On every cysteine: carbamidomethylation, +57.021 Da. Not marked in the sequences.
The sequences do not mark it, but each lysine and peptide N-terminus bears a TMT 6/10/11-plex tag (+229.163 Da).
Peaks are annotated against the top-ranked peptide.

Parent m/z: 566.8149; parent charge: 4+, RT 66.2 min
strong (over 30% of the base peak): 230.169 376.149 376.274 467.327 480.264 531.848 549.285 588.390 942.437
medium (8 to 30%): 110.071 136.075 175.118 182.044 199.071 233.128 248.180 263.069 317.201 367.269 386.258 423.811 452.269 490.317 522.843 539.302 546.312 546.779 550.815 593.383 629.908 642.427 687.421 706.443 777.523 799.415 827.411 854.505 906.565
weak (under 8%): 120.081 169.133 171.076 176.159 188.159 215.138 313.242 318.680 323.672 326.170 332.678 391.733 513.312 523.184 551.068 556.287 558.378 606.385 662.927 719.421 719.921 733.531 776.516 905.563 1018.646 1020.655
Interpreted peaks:
376.274	y1
733.531	y2
367.269	y2^2
423.811	y3^2
467.327	y4^2
531.848	y5^2
588.390	y6^2
719.421	y8^2
317.201	b1
480.264	b2
827.411	b5
942.437	b6
522.843	y5-H2O^2
687.421	y8-CH4SO^2
549.285	b3-H2O
452.269	a2
539.302	a3
799.415	a5
550.815	precursor-CH4SO^4
263.069	int DM(+15.99)
376.149	int PYD
523.184	int PYDM(+15.99)
558.378	int SIK
136.075	imm(Y)
230.169	tag ion
551.068	precursor-CH4SO^4 M+1
719.921	y8^2 M+1
Candidate: SYSPYDM(+15.99)LESIKK [99%]
Elemental formula: C94[13C]12H169N18[15N]3O30S; Mass error: -3.2 ppm; Share of listed intensity explained: 71%; Cleavages seen: 10 of 12; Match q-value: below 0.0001; Protein's organism: Mus musculus

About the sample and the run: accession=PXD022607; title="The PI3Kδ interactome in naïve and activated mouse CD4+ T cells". Sample species: Mus musculus. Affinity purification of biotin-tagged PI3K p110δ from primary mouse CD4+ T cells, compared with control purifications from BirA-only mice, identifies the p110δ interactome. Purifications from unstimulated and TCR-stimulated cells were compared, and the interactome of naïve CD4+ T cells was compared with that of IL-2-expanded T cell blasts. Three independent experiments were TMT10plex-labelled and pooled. Sample conditions: material: CD4+ T cell blasts; extract: streptavidin affinity purification; mixed: p110δ-AviTag vs control pull-down, unstimulated vs TCR-stimulated. The digestion used trypsin. The mass spectrometer used was Q Exactive Plus, with HCD as the fragmentation method.